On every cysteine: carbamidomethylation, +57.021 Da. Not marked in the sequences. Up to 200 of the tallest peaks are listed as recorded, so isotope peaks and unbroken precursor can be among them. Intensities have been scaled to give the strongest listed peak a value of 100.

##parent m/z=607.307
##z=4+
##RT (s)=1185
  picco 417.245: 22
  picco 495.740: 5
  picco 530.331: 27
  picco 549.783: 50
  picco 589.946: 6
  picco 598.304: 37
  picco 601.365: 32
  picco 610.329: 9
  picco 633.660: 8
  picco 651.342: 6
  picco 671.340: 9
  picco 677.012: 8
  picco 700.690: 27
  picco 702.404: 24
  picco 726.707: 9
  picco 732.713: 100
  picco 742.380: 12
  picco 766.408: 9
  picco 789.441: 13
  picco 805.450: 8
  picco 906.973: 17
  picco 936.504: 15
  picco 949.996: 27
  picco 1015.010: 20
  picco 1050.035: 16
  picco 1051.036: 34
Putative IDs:
- [Acetyl]-STPAESSDSKSKKDFSTAILER (confidence 0.90)
Elemental formula: C102H168N28O40
Backbone bonds with an ion: 10 of 21
Neutral mass: 2425.199 Da
Order not fixed by the main ion series: S1-T2, A4-E5, S6-D8, S9-D14, L20-R22
What each peak is:
m/z 417.245: y3
m/z 530.331: y4
m/z 549.783: y20 4+
m/z 601.365: y5
m/z 633.660: y17 3+
m/z 702.404: y6
m/z 732.713: y20 3+
m/z 789.441: y7
m/z 805.450: y14 2+
m/z 936.504: y8
m/z 949.996: y17 2+
m/z 1050.035: y19 2+

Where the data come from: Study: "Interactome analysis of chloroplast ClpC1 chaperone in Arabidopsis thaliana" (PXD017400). Organism(s): Arabidopsis thaliana. Recorded for this sample: material: rosette leaf, StrepTactin affinity eluate. Protease: trypsin. The mass spectrometer was Q Exactive.